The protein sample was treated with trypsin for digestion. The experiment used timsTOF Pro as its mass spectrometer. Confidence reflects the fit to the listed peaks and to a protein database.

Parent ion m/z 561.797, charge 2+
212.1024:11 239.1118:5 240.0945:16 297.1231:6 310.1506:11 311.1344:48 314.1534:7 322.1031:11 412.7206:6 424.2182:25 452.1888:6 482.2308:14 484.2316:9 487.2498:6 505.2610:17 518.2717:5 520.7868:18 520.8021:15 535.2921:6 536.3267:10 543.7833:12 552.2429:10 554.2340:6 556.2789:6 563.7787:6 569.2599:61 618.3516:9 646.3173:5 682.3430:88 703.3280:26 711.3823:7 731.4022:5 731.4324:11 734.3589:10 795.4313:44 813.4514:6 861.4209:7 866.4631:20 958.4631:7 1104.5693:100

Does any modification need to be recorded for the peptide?
Yes, the following: oxidation on M8.

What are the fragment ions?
{"y4": 482.23, "y5": 569.26, "y6": 682.34, "y7": 795.43, "y8": 866.46, "y5-CH4SO": 505.26, "y7-CH4SO": 731.43, "b2-H2O": 239.11, "b2-NH3": 240.09, "b3-H2O": 310.15, "b3-NH3": 311.13, "b4-NH3": 424.22, "b5-H2O": 536.33, "b9-H2O": 958.46}

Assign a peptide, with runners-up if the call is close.
1) QQAIISSM(ox)TK, probability 99%

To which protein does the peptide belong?
Signal recognition particle protein (srp, A0A0H3CCF4), residues 377 to 386.

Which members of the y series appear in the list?
y4, y5, y6, y7 and y8.